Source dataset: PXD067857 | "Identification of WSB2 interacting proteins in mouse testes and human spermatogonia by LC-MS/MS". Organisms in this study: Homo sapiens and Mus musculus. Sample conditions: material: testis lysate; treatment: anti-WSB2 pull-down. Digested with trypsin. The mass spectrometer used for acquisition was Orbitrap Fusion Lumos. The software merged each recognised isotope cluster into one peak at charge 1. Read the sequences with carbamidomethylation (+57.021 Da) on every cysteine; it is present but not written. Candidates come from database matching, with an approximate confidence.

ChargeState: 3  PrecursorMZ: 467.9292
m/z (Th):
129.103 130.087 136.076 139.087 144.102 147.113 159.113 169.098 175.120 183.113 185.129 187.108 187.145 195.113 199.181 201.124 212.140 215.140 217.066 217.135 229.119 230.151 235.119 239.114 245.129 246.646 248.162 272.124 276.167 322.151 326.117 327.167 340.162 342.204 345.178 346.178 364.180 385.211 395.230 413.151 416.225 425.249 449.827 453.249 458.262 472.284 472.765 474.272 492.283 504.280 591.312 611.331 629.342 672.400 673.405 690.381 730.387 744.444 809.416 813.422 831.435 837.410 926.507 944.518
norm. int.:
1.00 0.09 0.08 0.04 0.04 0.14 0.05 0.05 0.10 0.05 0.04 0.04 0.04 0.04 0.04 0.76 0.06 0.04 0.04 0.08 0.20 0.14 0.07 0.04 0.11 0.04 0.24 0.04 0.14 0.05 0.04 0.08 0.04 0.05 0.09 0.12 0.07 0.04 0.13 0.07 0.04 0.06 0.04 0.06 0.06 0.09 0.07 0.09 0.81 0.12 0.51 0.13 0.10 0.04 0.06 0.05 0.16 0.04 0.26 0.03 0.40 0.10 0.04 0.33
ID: TKDILTTHPFTK
Confidence in the match: 99%
Modified residues: none | Molecular formula: C64H104N16O19 | Backbone bonds with an ion: 10 of 11 | Observed mass: 1400.766 Da | Order not fixed by the main ion series: T1-K2
Peaks accounted for: 129.103 = y1-H2O, 130.087 = y1-NH3, 147.113 = y1, 187.145 = LT-CO internal, 201.124 = DI-CO internal, 212.140 = b2-H2O, 215.140 = LT internal, 217.135 = PF-CO internal, 229.119 = DI internal, 230.151 = b2, 235.119 = HP internal, 239.114 = TH internal, 245.129 = PF internal, 246.646 = y4++, 248.162 = y2, 322.151 = TTH-H2O internal, 327.167 = b3-H2O, 340.162 = TTH internal, 342.204 = DIL internal, 345.178 = b3, 346.178 = PFT internal, 395.230 = y3, 416.225 = y7++, 453.249 = LTTH internal, 458.262 = b4, 472.765 = y8++, 474.272 = y4-H2O, 492.283 = y4, 504.280 = b9++, 611.331 = y5-H2O, 629.342 = y5, 672.400 = b6, 730.387 = y6, 813.422 = y7-H2O, 831.435 = y7, 926.507 = y8-H2O, 944.518 = y8